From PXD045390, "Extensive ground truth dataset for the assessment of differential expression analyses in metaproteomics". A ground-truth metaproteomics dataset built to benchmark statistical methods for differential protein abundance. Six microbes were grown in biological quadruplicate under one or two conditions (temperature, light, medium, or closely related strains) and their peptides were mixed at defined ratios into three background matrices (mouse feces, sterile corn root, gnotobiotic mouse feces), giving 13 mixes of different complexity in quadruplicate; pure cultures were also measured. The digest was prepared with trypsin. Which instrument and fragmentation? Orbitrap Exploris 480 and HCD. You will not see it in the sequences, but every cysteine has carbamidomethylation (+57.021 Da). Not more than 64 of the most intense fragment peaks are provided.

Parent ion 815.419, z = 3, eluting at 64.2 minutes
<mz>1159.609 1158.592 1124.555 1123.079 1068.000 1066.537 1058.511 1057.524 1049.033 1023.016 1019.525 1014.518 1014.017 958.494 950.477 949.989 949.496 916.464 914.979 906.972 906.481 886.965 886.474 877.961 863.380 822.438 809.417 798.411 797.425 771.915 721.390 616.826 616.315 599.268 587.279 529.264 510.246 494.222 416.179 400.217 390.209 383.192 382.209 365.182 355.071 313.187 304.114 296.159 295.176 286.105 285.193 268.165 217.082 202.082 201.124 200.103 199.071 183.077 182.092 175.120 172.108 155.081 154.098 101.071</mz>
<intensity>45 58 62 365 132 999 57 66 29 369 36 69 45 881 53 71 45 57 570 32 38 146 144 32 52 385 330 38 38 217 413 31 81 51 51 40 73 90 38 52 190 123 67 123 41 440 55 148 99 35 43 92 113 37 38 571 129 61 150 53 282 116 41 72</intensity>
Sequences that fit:
  QAISESGQTTPILVRPSSSDSQR	0.99
Mods: none
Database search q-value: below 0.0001
Order not fixed by the main ion series: P11-V14, P16-D20, S21-Q22
Assigned peaks:
y1 +R	175.120
y3 +SQ	390.209
y8	863.380
y9^2 +R	510.246
y13^2	721.390
y14^2 +T	771.915
y15^2 +T	822.438
y16^2 +Q	886.474
y17^2 +G	914.979
y18^2 +S	958.494
y19^2 +E	1023.016
y20^2 +S	1066.537
y21^2 +I	1123.079
y22^2 +A	1158.592
b2 +QA	200.103
b3 +I	313.187
b4 +S	400.217
b5 +E	529.264
y16-17^2	877.961
y18-18^2	949.496
y18-17^2	949.989
y19-18^2	1014.017
y20-18^2	1057.524
b2-18	182.092
b2-17	183.077
b3-18	295.176
b3-17	296.159
b4-18	382.209
b4-17	383.192
b6-17	599.268
a1	101.071
a2	172.108
a3	285.193
precursor-18^3	809.417
int(SE-18)	199.071
int(IS)	201.124
int(SE)	217.082
int(SES-18)	286.105
int(SES)	304.114
y19-18^2 M+1	1014.518